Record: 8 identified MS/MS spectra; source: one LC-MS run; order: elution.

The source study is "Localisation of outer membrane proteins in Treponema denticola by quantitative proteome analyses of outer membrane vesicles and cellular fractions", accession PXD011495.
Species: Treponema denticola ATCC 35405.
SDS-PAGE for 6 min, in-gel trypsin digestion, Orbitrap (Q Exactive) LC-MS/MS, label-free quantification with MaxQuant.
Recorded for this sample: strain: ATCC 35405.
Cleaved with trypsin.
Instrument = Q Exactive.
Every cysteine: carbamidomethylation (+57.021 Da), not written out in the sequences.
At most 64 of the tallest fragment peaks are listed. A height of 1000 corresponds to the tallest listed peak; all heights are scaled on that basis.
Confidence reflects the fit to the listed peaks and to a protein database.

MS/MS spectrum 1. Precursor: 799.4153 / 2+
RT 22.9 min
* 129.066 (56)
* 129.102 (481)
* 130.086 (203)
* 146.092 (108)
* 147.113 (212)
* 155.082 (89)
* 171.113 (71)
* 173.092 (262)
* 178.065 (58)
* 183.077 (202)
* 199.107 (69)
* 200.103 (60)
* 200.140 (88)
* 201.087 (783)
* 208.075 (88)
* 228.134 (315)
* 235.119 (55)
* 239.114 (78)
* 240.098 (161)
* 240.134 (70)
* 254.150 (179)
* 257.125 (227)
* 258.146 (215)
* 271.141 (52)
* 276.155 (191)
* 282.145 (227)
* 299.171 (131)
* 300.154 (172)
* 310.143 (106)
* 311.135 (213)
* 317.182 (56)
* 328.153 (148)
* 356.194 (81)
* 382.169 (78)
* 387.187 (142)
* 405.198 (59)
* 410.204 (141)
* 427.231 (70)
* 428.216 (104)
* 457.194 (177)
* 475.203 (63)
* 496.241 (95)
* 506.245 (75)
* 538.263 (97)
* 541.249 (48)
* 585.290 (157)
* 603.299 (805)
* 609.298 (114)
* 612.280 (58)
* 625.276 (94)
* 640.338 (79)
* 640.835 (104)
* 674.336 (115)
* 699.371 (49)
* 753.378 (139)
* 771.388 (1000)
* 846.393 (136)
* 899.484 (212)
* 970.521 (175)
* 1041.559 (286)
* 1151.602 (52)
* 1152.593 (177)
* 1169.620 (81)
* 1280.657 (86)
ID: EAVQQAAKPAPTEEK as its M+1 isotope
Probability correct: 99%
Monoisotopic mass: 1595.8155 Da
Fragment ions:
- 129.102: y_1-H2O
- 130.086: y_1-NH3
- 147.113: y_1
- 171.113: internal AV
- 173.092: a_2
- 183.077: b_2-H2O
- 199.107: internal PT
- 200.103: internal QA
- 200.140: internal AK
- 201.087: b_2
- 228.134: internal VQ
- 257.125: internal QQ
- 258.146: y_2-H2O
- 271.141: internal QAA
- 276.155: y_2
- 282.145: b_3-H2O
- 299.171: internal AVQ
- 300.154: b_3
- 328.153: internal PTE
- 356.194: internal VQQ
- 387.187: y_3-H2O
- 405.198: y_3
- 410.204: b_4-H2O
- 427.231: internal AVQQ
- 428.216: b_4
- 457.194: internal PTEE
- 496.241: internal PAPTE
- 506.245: y_4
- 538.263: b_5-H2O
- 585.290: y_5-H2O
- 603.299: y_5
- 609.298: b_6-H2O
- 640.338: y_12-H2O^2+
- 640.835: y_12-NH3^2+
- 674.336: y_6
- 753.378: y_7-H2O
- 771.388: y_7
- 899.484: y_8
- 970.521: y_9
- 1041.559: y_10
- 1151.602: y_11-H2O
- 1152.593: y_11-NH3
- 1169.620: y_11
- 1280.657: y_12-NH3

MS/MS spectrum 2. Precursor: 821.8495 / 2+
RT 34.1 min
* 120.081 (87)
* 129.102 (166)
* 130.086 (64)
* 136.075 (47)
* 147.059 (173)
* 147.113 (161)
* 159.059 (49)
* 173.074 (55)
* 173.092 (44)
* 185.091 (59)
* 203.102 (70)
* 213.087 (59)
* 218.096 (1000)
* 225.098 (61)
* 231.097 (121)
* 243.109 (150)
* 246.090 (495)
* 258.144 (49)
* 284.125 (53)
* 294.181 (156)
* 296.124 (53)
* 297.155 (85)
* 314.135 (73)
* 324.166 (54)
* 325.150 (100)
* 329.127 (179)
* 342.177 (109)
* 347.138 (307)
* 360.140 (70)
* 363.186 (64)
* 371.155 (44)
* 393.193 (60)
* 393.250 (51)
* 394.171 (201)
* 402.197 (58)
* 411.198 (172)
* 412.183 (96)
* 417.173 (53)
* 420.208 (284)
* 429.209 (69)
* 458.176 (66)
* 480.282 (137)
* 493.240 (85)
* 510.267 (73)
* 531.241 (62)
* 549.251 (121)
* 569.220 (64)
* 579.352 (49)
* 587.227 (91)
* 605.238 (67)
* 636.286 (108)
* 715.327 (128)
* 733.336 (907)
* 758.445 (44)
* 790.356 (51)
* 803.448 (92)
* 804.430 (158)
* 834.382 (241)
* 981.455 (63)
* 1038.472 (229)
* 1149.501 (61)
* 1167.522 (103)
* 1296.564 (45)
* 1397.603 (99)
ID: [Carbamyl]-MATEEGFTPSEGSEK
Probability correct: 85%
Monoisotopic mass: 1641.6828 Da
Fragment ions:
- 120.081: F immonium
- 129.102: y_1-H2O
- 130.086: y_1-NH3
- 147.059: a_1
- 147.113: y_1
- 173.092: internal AT
- 185.091: internal PS
- 203.102: internal TE-CO
- 213.087: internal TE-H2O
- 218.096: a_2
- 231.097: internal TE
- 246.090: b_2
- 258.144: y_2-H2O
- 296.124: internal PSE-H2O
- 314.135: internal PSE
- 329.127: b_3-H2O
- 347.138: b_3
- 360.140: internal TEE
- 363.186: y_3
- 371.155: internal PSEG
- 402.197: y_4-H2O
- 420.208: y_4
- 531.241: y_5-H2O
- 549.251: y_5
- 587.227: internal PSEGSE
- 636.286: y_6
- 715.327: y_7-H2O
- 733.336: y_7
- 834.382: y_8
- 981.455: y_9
- 1038.472: y_10
- 1149.501: y_11-H2O
- 1167.522: y_11
- 1296.564: y_12
- 1397.603: y_13

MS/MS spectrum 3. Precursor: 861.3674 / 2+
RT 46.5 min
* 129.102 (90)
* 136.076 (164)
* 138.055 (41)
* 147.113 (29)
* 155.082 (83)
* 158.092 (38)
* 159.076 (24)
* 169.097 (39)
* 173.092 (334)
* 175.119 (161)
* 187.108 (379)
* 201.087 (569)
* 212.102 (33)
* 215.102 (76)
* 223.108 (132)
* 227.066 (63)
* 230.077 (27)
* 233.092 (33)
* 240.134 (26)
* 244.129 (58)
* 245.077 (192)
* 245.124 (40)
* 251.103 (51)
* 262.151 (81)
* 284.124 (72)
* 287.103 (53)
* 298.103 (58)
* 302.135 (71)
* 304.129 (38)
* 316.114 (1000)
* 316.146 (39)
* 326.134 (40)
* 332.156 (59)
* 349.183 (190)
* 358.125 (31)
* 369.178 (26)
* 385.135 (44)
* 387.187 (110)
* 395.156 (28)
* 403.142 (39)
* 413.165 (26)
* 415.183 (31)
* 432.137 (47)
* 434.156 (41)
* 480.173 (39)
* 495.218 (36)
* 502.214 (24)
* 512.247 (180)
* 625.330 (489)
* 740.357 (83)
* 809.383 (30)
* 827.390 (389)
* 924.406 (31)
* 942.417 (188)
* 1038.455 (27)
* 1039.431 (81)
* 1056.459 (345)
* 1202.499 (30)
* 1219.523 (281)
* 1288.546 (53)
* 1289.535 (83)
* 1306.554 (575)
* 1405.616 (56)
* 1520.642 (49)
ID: AEDVSYNDSDLYSSR as its M+1 isotope
Probability correct: 99%
Monoisotopic mass: 1719.7224 Da
Fragment ions:
- 136.076: Y immonium
- 158.092: y_1-NH3
- 169.097: internal VS-H2O
- 173.092: a_2
- 175.119: y_1
- 187.108: internal VS
- 201.087: b_2
- 215.102: internal DV
- 223.108: internal SY-CO
- 227.066: internal ED-H2O
- 230.077: internal ND
- 233.092: internal SY-H2O
- 245.077: internal ED
- 245.124: y_2-NH3
- 251.103: internal SY
- 262.151: y_2
- 284.124: internal DVS-H2O
- 298.103: b_3-H2O
- 302.135: internal DVS
- 316.114: b_3
- 332.156: y_3-NH3
- 349.183: y_3
- 387.187: a_4
- 415.183: b_4
- 432.137: internal NDSD
- 480.173: internal SYND
- 495.218: y_4-NH3
- 502.214: b_5
- 512.247: y_4
- 625.330: y_5
- 740.357: y_6
- 809.383: y_7-H2O
- 827.390: y_7
- 924.406: y_8-H2O
- 942.417: y_8
- 1038.455: y_9-H2O
- 1039.431: y_9-NH3
- 1056.459: y_9
- 1202.499: y_10-NH3
- 1219.523: y_10
- 1288.546: y_11-H2O
- 1289.535: y_11-NH3
- 1306.554: y_11
- 1405.616: y_12
- 1520.642: y_13

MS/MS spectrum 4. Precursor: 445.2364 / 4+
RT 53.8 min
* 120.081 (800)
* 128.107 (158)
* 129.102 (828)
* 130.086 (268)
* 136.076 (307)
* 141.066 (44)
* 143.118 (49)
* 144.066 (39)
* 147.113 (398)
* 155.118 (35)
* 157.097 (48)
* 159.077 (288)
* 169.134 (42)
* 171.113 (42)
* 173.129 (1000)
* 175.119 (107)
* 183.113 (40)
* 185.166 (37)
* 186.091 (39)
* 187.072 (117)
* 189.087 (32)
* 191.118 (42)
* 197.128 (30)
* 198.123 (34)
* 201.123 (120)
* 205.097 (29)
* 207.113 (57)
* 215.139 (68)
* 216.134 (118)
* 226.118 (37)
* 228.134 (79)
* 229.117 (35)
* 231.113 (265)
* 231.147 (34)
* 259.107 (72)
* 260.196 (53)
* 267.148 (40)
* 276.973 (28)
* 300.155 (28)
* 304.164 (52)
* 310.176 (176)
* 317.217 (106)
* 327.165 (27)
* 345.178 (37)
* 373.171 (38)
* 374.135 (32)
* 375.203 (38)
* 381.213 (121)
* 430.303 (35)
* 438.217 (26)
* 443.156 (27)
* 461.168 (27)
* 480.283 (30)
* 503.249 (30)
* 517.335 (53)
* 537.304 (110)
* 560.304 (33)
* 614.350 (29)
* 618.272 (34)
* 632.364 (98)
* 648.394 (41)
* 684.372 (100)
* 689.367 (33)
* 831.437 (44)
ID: SIDASKTDKFFGVAYK as its M+1 isotope
Probability correct: 99%
Monoisotopic mass: 1775.9094 Da
Fragment ions:
- 120.081: F immonium
- 129.102: y_1-H2O
- 130.086: y_1-NH3
- 136.076: Y immonium
- 141.066: internal AS-H2O
- 143.118: internal VA-CO
- 147.113: y_1
- 157.097: internal GV
- 159.077: internal AS
- 171.113: internal VA
- 173.129: a_2
- 183.113: b_2-H2O
- 187.072: internal DA
- 198.123: internal SK-H2O
- 201.123: b_2
- 205.097: internal FG
- 216.134: internal SK
- 228.134: internal GVA
- 229.117: internal ID
- 300.155: internal IDA
- 304.164: internal FGV
- 310.176: y_2
- 327.165: internal KTD-H2O
- 345.178: internal KTD
- 375.203: internal FGVA
- 381.213: y_3
- 480.283: y_4
- 537.304: y_5
- 684.372: y_6
- 831.437: y_7

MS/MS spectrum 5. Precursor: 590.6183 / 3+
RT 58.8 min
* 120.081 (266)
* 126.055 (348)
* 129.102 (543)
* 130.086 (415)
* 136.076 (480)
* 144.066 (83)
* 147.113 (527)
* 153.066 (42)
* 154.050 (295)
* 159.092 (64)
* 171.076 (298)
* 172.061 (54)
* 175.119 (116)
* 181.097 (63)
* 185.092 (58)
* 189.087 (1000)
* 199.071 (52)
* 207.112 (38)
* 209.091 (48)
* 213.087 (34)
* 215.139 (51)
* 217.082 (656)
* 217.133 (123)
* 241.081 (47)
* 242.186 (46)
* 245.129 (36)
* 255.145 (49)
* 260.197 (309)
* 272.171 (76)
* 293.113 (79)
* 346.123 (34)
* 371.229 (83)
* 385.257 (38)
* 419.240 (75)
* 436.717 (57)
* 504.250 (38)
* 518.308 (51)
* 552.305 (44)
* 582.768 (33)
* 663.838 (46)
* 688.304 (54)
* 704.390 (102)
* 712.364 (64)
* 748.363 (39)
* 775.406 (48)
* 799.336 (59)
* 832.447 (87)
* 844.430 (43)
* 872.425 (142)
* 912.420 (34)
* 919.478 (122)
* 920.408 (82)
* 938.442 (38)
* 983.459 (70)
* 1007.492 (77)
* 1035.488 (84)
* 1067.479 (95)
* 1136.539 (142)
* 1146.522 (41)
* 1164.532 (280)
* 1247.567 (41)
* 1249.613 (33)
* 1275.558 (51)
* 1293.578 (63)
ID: SEEPFGDRDLAYEIK as its M+1 isotope
Probability correct: 99%
Monoisotopic mass: 1767.8315 Da
Fragment ions:
- 120.081: F immonium
- 129.102: y_1-H2O
- 130.086: y_1-NH3
- 136.076: Y immonium
- 147.113: y_1
- 189.087: a_2
- 199.071: b_2-H2O
- 217.082: b_2
- 217.133: internal PF-CO
- 242.186: y_2-H2O
- 245.129: internal PF
- 260.197: y_2
- 293.113: internal YE
- 346.123: b_3
- 371.229: y_3-H2O
- 552.305: y_4
- 663.838: y_11^2+
- 688.304: internal PFGDRD
- 712.364: y_12^2+

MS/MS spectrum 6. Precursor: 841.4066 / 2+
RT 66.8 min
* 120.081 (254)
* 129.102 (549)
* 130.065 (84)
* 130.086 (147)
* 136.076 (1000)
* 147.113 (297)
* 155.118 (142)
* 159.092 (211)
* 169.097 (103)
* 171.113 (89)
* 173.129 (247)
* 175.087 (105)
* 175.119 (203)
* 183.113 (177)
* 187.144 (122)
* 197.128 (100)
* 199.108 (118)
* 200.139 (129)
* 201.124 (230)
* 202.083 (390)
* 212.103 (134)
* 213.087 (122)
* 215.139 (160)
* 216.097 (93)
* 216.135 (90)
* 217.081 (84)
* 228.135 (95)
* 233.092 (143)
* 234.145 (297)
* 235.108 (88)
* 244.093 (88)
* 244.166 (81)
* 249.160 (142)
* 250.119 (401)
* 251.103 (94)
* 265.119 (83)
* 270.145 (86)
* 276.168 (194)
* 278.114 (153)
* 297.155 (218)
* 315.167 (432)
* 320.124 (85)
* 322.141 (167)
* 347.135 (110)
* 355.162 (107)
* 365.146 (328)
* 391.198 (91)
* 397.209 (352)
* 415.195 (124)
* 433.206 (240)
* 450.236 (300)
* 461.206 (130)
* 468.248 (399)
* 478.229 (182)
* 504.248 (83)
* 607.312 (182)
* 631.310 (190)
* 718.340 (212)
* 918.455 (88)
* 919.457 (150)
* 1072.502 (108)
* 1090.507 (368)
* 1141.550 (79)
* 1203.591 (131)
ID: ISNYIGDSLSYAYSK as its M+1 isotope
Probability correct: 90%
Monoisotopic mass: 1679.8043 Da
Fragment ions:
- 129.102: y_1-H2O
- 130.086: y_1-NH3
- 136.076: Y immonium
- 147.113: y_1
- 171.113: internal IG
- 173.129: a_2
- 183.113: b_2-H2O
- 201.124: b_2
- 202.083: internal SN
- 216.135: y_2-H2O
- 233.092: internal SY-H2O
- 234.145: y_2
- 235.108: internal YA
- 250.119: internal NY-CO
- 251.103: internal SY
- 278.114: internal NY
- 297.155: b_3-H2O
- 315.167: b_3
- 322.141: internal SYA
- 347.135: internal SNY-H2O
- 365.146: internal SNY
- 391.198: internal NYI
- 397.209: y_3
- 450.236: y_4-H2O
- 461.206: b_4-NH3
- 468.248: y_4
- 478.229: b_4
- 631.310: y_5
- 718.340: y_6
- 918.455: y_8
- 919.457: y_8 isotope
- 1072.502: y_10-H2O
- 1090.507: y_10
- 1203.591: y_11

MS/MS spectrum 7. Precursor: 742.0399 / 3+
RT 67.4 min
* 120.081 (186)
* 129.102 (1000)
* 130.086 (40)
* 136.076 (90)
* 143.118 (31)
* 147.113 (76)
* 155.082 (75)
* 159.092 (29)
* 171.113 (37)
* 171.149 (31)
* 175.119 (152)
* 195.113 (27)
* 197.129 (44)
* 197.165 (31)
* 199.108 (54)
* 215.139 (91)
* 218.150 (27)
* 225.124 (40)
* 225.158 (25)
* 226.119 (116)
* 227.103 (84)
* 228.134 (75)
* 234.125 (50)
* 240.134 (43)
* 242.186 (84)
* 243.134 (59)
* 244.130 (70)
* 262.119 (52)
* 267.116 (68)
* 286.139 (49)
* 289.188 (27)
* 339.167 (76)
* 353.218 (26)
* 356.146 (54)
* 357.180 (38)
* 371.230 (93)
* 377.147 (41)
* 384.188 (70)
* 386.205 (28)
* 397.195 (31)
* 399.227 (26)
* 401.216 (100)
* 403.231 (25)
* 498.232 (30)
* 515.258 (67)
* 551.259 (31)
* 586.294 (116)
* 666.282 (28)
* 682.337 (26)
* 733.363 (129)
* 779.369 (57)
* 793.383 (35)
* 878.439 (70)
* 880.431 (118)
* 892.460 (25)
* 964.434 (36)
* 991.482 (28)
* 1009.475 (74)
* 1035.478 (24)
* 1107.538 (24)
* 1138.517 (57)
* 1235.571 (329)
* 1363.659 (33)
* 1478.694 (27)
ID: LKELNFDKPEEFFANPER as its M+1 isotope
Probability correct: 98%
Monoisotopic mass: 2222.1008 Da
Fragment ions:
- 120.081: F immonium
- 175.119: y_1
- 225.158: b_2-NH3
- 242.186: b_2
- 339.167: internal ELN-H2O
- 353.218: b_3-H2O
- 356.146: internal PEE
- 357.180: internal ELN
- 371.230: b_3
- 377.147: internal NFD
- 384.188: y_3-NH3
- 401.216: y_3
- 498.232: y_4-NH3
- 515.258: y_4
- 586.294: y_5
- 682.337: y_11^2+
- 733.363: y_6
- 880.431: y_7
- 1009.475: y_8
- 1138.517: y_9
- 1235.571: y_10
- 1363.659: y_11
- 1478.694: y_12

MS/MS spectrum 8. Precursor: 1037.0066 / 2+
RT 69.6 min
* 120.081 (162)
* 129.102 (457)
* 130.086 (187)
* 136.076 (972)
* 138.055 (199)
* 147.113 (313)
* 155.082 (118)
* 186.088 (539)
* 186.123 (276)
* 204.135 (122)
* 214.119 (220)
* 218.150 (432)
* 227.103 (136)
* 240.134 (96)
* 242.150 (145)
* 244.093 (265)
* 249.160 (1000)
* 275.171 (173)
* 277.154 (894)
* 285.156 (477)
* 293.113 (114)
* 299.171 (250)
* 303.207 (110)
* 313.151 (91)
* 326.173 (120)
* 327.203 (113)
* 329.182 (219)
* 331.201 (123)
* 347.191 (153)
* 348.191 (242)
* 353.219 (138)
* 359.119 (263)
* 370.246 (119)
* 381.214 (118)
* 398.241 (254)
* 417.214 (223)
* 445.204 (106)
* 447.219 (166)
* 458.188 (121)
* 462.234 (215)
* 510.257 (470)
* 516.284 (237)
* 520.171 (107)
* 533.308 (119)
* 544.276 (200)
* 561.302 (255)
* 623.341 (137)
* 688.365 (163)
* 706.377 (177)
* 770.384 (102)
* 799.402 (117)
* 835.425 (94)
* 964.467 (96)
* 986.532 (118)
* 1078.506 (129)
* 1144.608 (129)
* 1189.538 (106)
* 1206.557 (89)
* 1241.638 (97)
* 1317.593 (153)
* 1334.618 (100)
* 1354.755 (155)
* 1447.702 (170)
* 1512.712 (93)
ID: YLANVLQQNEEM[Oxidation]IYEAK as its M+1 isotope
Probability correct: 95%
Monoisotopic mass: 2070.9932 Da
Fragment ions:
- 129.102: y_1-H2O
- 130.086: y_1-NH3
- 136.076: Y immonium
- 147.113: y_1
- 186.088: internal AN
- 186.123: internal NV-CO
- 214.119: internal NV
- 218.150: y_2
- 242.150: internal LQ
- 244.093: internal NE
- 249.160: a_2
- 277.154: b_2
- 285.156: internal ANV
- 293.113: internal YE
- 299.171: internal LAN
- 327.203: internal NVL
- 329.182: y_3-H2O
- 347.191: y_3
- 348.191: b_3
- 398.241: internal LANV
- 445.204: b_4-NH3
- 462.234: b_4
- 510.257: y_4
- 520.171: internal NEEM[Oxidation]
- 533.308: a_5
- 544.276: b_5-NH3
- 561.302: b_5
- 623.341: y_5
- 706.377: y_6-CH4SO
- 964.467: y_8-CH4SO
- 1078.506: y_9-CH4SO
- 1206.557: y_10-CH4SO
- 1334.618: y_11-CH4SO
- 1447.702: y_12-CH4SO